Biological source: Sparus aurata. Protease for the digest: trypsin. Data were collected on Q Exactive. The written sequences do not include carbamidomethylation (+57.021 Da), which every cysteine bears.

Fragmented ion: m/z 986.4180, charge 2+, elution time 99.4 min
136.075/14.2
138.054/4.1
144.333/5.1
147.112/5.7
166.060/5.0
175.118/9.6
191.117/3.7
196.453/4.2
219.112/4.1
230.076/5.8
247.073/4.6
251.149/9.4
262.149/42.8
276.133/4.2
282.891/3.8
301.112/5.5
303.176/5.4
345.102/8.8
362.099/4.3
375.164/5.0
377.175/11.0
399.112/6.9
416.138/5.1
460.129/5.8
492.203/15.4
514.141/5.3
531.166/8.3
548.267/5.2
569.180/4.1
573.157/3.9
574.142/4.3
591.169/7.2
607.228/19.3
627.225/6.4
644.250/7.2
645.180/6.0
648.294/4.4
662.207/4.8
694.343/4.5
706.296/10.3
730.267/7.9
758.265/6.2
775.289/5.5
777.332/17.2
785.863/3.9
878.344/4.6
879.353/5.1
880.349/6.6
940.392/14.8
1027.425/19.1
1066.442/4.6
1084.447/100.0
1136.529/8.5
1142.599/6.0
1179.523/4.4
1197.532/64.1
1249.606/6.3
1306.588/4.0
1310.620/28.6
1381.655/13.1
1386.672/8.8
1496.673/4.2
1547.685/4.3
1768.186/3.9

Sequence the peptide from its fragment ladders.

For the precursor at m/z 986.4180 in charge state 2+, the neutral mass is 1970.821 Da.

y series, C-terminal residue first, counted from water plus a proton (19.018):
y1 175.118: +156.100 = R
y2 262.149: +87.031 = S
y3 377.175: +115.026 = D
y4 492.203: +115.028 = D
y5 607.228: +115.025 = D
y6 706.296: +99.068 = V
y7 777.332: +71.036 = A
y8 940.392: +163.060 = Y
y9 1027.425: +87.033 = S
y10 1084.447: +57.022 = G
y11 1197.532: +113.085 = L/I
y12 1310.620: +113.088 = L/I
y13 1381.655: +71.035 = A
y14 1496.673: +115.018 = D
MH+ exceeds the last y ion by 475.16, corresponding to a gap, left open

b fragments, read from the N-terminus, starting with one proton (1.007):
b2 247.073: +246.066 = a mass that would fit D + M
b3 362.099: +115.026 = D
b5 591.169: +229.070 = a mass that would fit D + N
b6 662.207: +71.038 = A
b7 775.289: +113.082 = L/I

The complement of y 1496.673 lies 114.06 from b 362.099: N

Combined: [246.066]DNDALLGSYAVDDDSR. These steps give only the mass of each gap. Read L as L or I.

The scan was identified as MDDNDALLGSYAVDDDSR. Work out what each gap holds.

The gap of 246.066 is MD, calculated 246.067.
Total: 1970.816 Da calculated, 1970.821 Da from the precursor.

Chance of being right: 99%
Peak assignments: 175.118 = y1, 262.149 = y2, 377.175 = y3, 492.203 = y4, 607.228 = y5, 706.296 = y6, 777.332 = y7, 940.392 = y8, 1027.425 = y9, 1084.447 = y10, 1197.532 = y11, 1310.620 = y12, 1381.655 = y13, 1496.673 = y14, 247.073 = b2, 362.099 = b3, 591.169 = b5, 662.207 = b6, 775.289 = b7, 1066.442 = y10-H2O, 1179.523 = y11-H2O, 573.157 = b5-H2O, 574.142 = b5-NH3, 645.180 = b6-NH3, 758.265 = b7-NH3, 230.076 = int. DN, 301.112 = int. NDA, 345.102 = int. DDN, 416.138 = int. DNDA, 460.129 = int. DDND, 136.075 = imm. Y